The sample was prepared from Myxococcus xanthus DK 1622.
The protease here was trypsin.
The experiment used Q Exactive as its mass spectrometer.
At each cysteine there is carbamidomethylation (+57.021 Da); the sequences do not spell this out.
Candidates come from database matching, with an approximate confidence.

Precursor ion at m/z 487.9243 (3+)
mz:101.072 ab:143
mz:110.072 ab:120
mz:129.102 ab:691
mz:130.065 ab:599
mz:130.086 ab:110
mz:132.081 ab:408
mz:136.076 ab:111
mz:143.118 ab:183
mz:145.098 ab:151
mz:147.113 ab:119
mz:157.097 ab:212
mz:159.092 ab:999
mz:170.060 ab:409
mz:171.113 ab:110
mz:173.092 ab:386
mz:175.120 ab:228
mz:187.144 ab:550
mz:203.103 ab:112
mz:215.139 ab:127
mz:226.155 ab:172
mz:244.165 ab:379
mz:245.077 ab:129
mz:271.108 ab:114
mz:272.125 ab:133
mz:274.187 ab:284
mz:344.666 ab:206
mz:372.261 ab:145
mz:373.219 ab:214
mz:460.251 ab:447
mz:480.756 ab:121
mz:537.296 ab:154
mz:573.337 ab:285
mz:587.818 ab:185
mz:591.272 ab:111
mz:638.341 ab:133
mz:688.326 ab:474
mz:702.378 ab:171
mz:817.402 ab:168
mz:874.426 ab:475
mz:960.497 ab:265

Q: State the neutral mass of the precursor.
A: (m/z − 1.00728) × 3 = 1460.751 Da.

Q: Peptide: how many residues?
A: 12 residues.

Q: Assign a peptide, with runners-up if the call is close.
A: WTTIDDETKKPK
Estimated confidence: 99%

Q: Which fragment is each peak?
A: 129.102 y1-H2O, 130.086 y1-NH3, 147.113 y1, 159.092 immonium W, 226.155 y2-H2O, 244.165 y2, 372.261 y3, 480.756 y8 2+, 537.296 y9 2+, 587.818 y10 2+, 638.341 y11 2+, 960.497 y8

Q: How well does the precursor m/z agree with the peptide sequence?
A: The deviation from the calculated m/z of 487.9243 is 0.0 ppm.

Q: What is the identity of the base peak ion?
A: You are looking at immonium W at m/z 159.092, which corresponds to the immonium ion of tryptophan.

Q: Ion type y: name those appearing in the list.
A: y1, y2, y3, y8, y9, y10 and y11.

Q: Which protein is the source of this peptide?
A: DUF2147 domain-containing protein (MXAN_2208, Q1DA93), residues 37 to 48.